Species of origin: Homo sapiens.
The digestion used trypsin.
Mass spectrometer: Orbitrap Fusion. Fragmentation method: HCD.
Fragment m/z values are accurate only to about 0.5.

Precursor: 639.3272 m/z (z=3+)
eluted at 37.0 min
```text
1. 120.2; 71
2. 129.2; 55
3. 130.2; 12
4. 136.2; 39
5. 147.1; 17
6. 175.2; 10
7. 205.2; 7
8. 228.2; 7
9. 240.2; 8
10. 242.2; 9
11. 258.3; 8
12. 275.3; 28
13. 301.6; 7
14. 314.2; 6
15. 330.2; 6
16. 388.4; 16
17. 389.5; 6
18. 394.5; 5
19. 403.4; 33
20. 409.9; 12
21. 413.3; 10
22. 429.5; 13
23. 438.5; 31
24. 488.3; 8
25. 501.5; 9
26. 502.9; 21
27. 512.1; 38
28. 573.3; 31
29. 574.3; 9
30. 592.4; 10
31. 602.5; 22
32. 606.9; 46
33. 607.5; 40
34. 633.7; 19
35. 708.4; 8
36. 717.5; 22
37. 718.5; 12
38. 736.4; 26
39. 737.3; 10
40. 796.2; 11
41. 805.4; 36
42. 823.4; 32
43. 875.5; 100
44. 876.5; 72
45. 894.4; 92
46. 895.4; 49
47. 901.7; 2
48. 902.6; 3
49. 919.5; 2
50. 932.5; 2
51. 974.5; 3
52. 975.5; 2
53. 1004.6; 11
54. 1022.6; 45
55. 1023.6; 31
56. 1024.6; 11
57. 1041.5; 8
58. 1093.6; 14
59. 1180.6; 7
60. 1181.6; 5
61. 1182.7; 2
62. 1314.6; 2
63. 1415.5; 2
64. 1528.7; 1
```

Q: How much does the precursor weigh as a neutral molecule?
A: M = (m/z − 1.00728) × 3 = 1914.960 Da.

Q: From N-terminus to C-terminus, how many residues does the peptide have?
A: The peptide has 17 residues.

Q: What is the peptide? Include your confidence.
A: KEEADYSAFGTDTLIKK (0.99)

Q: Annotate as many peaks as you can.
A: {"F immonium": 120.2, "y1-H2O": 129.2, "Y immonium": 136.2, "y1": 147.1, "b2-H2O": 240.2, "b2": 258.3, "y2": 275.3, "y3": 388.4, "y11+++": 394.5, "y7++": 409.9, "y8-H2O++": 429.5, "y8++": 438.5, "y4": 501.5, "y9-H2O++": 502.9, "y9++": 512.1, "b5": 573.3, "b5 iso1": 574.3, "y5": 602.5, "p-H2O+++": 633.7, "b13++": 708.4, "y6": 717.5, "y6 iso1": 718.5, "b6": 736.4, "b6 iso1": 737.3, "b7-H2O": 805.4, "b7": 823.4, "y8": 875.5, "y8 iso1": 876.5, "b8 or y16++": 894.4, "y9-H2O": 1004.6, "y9": 1022.6, "y9 iso1": 1023.6, "b9": 1041.5, "y10": 1093.6, "y11": 1180.6, "b12": 1314.6, "b13": 1415.5, "b14": 1528.7}